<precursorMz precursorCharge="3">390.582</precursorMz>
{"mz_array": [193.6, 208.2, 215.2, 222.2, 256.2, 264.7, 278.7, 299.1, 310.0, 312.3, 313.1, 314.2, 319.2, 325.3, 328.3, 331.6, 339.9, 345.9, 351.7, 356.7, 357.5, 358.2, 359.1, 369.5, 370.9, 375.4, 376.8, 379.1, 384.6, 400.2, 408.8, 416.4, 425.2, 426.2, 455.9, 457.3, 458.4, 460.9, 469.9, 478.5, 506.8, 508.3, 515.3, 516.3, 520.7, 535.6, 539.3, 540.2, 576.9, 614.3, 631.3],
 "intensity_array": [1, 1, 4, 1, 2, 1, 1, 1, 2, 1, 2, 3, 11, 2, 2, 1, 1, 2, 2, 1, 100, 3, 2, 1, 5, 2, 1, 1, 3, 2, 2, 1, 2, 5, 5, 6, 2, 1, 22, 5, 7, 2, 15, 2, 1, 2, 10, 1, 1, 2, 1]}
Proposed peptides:
  [+229.1629]-RGLVGSRPV [near certain]
Chemical formula: C48[13C]4H93N16[15N]O13; Calculated mass: 1168.7243 Da; Matched intensity: 24%; Bonds covered: 4 of 8; Species: Homo sapiens; Observed mass: 1168.724 Da; Residues the ladder does not order: R1-L3, G5-S6, P8-V9
Peak identities:
  215.2 y2+
  515.3 y5+
  614.3 y6+
  400.2 b6++
  478.5 b7++
  425.2 b2-H2O+
  426.2 b2-NH3+
  539.3 b3-NH3+
  358.2 a1+
  319.2 b4-H2O++ or b7+++
  516.3 y5+ isotope
  540.2 b3-NH3+ isotope

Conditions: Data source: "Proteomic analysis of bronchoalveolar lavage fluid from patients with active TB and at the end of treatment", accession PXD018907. Species of origin: Homo sapiens. The sample: material: bronchoalveolar lavage fluid supernatant; mixed groups: active TB pretreatment and end of treatment in one TMT set; extract: albumin and IgG depleted, C18 StageTip fractionated peptides; fraction: fraction 6. Protein cleavage by trypsin. Acquired on Orbitrap Fusion Lumos with CID. Low-resolution MS/MS; allow 0.5 m/z on fragment masses.